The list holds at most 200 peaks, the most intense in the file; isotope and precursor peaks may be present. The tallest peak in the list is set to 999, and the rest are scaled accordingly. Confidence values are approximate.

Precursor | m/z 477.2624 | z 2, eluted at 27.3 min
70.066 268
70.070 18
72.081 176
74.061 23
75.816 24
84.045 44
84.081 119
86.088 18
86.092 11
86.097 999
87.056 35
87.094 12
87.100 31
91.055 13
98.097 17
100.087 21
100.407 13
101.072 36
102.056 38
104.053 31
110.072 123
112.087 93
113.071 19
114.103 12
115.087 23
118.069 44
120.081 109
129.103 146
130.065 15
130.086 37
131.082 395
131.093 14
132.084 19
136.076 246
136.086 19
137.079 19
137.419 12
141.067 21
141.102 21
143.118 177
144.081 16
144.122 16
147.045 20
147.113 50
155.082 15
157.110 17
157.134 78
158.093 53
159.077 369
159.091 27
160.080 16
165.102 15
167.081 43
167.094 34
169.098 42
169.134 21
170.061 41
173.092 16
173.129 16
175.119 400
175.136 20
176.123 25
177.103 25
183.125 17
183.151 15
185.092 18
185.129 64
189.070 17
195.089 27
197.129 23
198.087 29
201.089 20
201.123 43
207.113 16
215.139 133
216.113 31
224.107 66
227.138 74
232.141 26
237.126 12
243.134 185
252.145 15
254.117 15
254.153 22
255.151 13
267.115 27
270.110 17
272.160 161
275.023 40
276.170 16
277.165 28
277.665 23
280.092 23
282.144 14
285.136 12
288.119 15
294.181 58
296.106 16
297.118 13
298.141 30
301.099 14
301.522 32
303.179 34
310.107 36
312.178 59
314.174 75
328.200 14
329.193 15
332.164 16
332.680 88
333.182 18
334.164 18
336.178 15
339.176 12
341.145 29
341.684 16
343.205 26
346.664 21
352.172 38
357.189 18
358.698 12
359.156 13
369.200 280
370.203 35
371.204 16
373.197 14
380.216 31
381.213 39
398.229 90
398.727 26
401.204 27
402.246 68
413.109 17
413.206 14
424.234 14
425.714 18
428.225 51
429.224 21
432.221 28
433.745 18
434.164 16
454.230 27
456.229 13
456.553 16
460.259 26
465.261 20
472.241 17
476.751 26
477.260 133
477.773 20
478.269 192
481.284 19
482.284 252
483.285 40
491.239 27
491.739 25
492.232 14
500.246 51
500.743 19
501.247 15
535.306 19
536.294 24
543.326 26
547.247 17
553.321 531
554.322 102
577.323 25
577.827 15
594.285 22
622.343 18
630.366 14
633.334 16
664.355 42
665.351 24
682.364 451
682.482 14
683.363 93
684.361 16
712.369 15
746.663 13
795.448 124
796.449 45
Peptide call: SALEALGHR
Match confidence: 99%
Molecular formula: C40H68N14O13; Theoretical neutral mass: 952.5090 Da; Error: +1.3 ppm; Backbone bonds with an ion: 8 of 8; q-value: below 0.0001; Order not fixed by the main ion series: none
Ion assignments: [(86.10, "imm. L/I"), (553.32, "y5"), (682.36, "y6"), (175.12, "y1"), (131.08, "a2"), (159.08, "b2"), (369.20, "y3"), (482.28, "y4"), (243.13, "internal LE"), (272.16, "b3"), (477.26, "precursor++"), (215.14, "internal LE-CO"), (795.45, "y7"), (110.07, "imm. H"), (554.32, "y5 iso1"), (683.36, "y6 iso1"), (112.09, "imm. R-NH3"), (398.23, "y7++"), (332.68, "y6-H2O++"), (157.13, "internal AL-CO"), (185.13, "internal AL"), (312.18, "y2"), (158.09, "y1-NH3"), (796.45, "y7 iso1"), (84.05, "imm. E-H2O"), (664.36, "y6-H2O"), (483.29, "y4 iso1"), (102.06, "imm. E"), (352.17, "y3-NH3"), (370.20, "y3 iso1"), (167.09, "internal GH-CO"), (87.10, "imm. L/I iso1"), (277.17, "y5++"), (401.20, "b4"), (454.23, "b5-H2O"), (195.09, "internal GH"), (398.73, "y7++ iso1"), (176.12, "y1 iso1"), (536.29, "y5-NH3"), (254.15, "b3-H2O"), (141.07, "b2-H2O"), (465.26, "y4-NH3"), (201.09, "internal EA"), (132.08, "a2 iso1"), (433.75, "y8++"), (333.18, "y6-H2O++ iso1"), (472.24, "b5"), (157.11, "y1-H2O"), (371.20, "y3 iso2"), (684.36, "y6 iso2"), (160.08, "b2 iso1"), (173.09, "internal EA-CO"), (341.68, "y6++")]

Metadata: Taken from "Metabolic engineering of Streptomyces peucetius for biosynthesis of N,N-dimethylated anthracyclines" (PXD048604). The sample comes from Streptomyces peucetius subsp. caesius. Protein cleavage by trypsin. MS2 spectra: HCD, acquired on Q Exactive HF.